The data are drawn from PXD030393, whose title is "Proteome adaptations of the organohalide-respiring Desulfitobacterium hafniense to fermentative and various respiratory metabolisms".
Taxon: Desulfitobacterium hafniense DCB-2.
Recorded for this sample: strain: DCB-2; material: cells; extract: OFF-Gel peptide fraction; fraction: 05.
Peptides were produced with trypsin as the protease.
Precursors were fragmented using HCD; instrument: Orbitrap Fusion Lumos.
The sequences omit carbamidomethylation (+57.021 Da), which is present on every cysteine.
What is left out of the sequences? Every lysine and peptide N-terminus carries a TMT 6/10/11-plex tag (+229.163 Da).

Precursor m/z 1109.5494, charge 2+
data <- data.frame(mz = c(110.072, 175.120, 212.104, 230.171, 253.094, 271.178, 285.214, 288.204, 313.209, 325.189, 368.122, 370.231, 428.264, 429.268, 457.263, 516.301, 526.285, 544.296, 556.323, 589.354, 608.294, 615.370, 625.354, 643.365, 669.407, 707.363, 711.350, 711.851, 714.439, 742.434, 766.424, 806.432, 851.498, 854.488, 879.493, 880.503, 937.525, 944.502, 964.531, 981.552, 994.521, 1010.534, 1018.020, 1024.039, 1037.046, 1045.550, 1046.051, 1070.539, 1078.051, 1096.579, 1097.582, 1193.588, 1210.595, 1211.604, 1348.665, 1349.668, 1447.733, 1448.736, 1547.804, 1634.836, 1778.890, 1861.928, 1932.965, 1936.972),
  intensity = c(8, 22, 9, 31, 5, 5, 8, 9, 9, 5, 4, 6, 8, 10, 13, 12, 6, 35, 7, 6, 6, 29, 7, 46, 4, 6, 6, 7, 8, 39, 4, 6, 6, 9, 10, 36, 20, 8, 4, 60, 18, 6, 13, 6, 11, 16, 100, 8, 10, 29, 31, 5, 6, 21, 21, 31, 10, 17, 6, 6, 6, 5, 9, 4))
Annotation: 175.12 (y1 +R), 288.20 (y2 +I), 944.50 (y8), 1045.55 (y9 +T), 608.29 (b4), 707.36 (b5 +V), 806.43 (b6 +V), 271.18 (y2-17), 428.26 (y4-64), 556.32 (y5-64), 669.41 (y6-64), 880.50 (y8-64), 981.55 (y9-64), 1096.58 (y10-64), 1211.60 (y11-64), 1348.67 (y12-64), 1447.73 (y13-64), 370.23 (b2-64), 457.26 (b3-64), 544.30 (b4-64), 643.37 (b5-64), 742.43 (b6-64), 879.49 (b7-64), 994.52 (b8-64), 1210.60 (b10-64), 110.07 (H immonium), 230.17 (cleaved tag), 1097.58 (y10-64 M+1), 1349.67 (y12-64 M+1), 1448.74 (y13-64 M+1)
Putative peptide: M[Oxidation]GSSVVHDDTPNIQGM[Oxidation]IR
Certainty: very likely, 90%
Molecular formula: C88[13C]4H153N26[15N]O32S2
Intensity explained: 61%
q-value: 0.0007
From protein: Large ribosomal subunit protein uL30 (rpmD, B8G1Y4)
Position in protein: 30-47
Species: Desulfitobacterium hafniense
Order not shown by the fragments: M1-S4, H7-D9, P11-M16